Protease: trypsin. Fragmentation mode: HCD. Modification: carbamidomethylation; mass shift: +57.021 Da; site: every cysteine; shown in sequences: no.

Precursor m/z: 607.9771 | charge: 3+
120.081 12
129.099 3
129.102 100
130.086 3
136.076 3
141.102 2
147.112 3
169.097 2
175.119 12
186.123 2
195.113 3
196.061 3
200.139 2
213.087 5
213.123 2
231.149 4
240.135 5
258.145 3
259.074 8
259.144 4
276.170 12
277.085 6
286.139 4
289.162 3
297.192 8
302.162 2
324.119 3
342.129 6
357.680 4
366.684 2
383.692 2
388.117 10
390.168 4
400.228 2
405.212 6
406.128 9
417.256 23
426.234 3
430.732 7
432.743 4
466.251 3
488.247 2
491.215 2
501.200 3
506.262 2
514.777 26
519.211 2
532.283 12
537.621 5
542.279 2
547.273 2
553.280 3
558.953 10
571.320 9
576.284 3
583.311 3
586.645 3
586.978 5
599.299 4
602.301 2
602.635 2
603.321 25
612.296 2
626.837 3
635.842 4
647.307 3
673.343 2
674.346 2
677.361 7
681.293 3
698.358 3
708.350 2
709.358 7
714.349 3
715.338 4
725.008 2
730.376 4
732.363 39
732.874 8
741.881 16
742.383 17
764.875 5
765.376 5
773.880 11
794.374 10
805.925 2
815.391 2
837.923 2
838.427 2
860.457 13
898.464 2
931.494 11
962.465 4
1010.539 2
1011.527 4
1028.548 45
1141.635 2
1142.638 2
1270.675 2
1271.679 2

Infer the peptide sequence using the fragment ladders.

Precursor m/z = 607.9771, charge = 3+, neutral mass = 1820.909 Da.

For the y series, read from the C-terminus and start from water plus a proton (19.018):
y1 175.119: +156.101 = R
y2 289.162: +114.043 = N
y3 417.256: +128.094 = K
y4 532.283: +115.027 = D
y5 603.321: +71.038 = A
y6 732.363: +129.042 = E
y7 860.457: +128.094 = K
y8 931.494: +71.037 = A
y9 1028.548: +97.054 = P
y10 1141.635: +113.087 = L/I
y11 1270.675: +129.040 = E
Mass difference, last y ion to MH+: 551.24 = residues not identified by this step

b ladder (N-terminus first), start = proton (1.007):
b2 276.170: +275.163 = a gap that fits F + K (order open)
b3 405.212: +129.042 = E
b5 681.293: +276.081 = a gap that fits E + M(+15.99) (order open)
b6 794.374: +113.081 = L/I
b8 962.465: +168.091 = a gap that fits A + P (order open)

From b 405.212, y 1270.675 and the neutral mass: 147.04 = M(+15.99)

So far the sequence reads [275.163 Da]EM[+15.9949]ELPAKEADKNR, with masses in place of the unread parts. L = Leu or Ile.

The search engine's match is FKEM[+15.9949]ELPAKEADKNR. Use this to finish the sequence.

FK accounts for the 275.163 gap (calc. 275.163).
Calculated mass 1820.909 Da; observed 1820.909 Da.

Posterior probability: 99%
Identified fragments: {"immonium F": 120.081, "int PA-CO": 141.102, "int PA": 169.097, "y(1)": 175.119, "int AK": 200.139, "int KE-H2O": 240.135, "int KE": 258.145, "int EM[+15.9949]-H2O": 259.074, "b(2)-NH3": 259.144, "b(2)": 276.170, "int EM[+15.9949]": 277.085, "y(2)": 289.162, "int PAK": 297.192, "y(5)²⁺": 302.162, "y(6)-H2O²⁺": 357.680, "y(6)²⁺": 366.684, "int EM[+15.9949]E-H2O": 388.117, "int M[+15.9949]EL": 390.168, "y(3)-NH3": 400.228, "b(3)": 405.212, "int EM[+15.9949]E": 406.128, "y(3)": 417.256, "int PAKE": 426.234, "y(7)²⁺": 430.732, "y(8)²⁺": 466.251, "b(4)-CH4SO": 488.247, "y(9)-NH3²⁺": 506.262, "y(9)²⁺": 514.777, "int EM[+15.9949]EL": 519.211, "y(4)": 532.283, "y(14)³⁺": 558.953, "y(10)²⁺": 571.320, "precursor-CH4SO³⁺": 586.645, "precursor-CH4SO³⁺ iso1": 586.978, "precursor-NH3³⁺": 602.301, "precursor-NH3³⁺ iso1": 602.635, "y(5)": 603.321, "int PAKEAD": 612.296, "y(11)-H2O²⁺": 626.837, "y(11)²⁺": 635.842, "y(12)-CH4SO²⁺": 677.361, "b(5)": 681.293, "y(12)²⁺": 709.358, "y(6)-H2O": 714.349, "y(6)-NH3": 715.338, "b(6)-CH4SO": 730.376, "y(6)": 732.363, "y(13)-CH4SO²⁺": 741.881, "y(13)-CH4SO²⁺ iso1": 742.383, "y(13)-H2O²⁺": 764.875, "y(13)-H2O²⁺ iso1": 765.376, "y(13)²⁺": 773.880, "b(6)": 794.374, "y(14)-CH4SO²⁺": 805.925, "y(14)²⁺": 837.923, "y(14)²⁺ iso1": 838.427, "y(7)": 860.457, "b(8)-CH4SO": 898.464, "y(8)": 931.494, "b(8)": 962.465, "y(9)-H2O": 1010.539, "y(9)-NH3": 1011.527, "y(9)": 1028.548, "y(10)": 1141.635, "y(10) iso1": 1142.638, "y(11)": 1270.675, "y(11) iso1": 1271.679}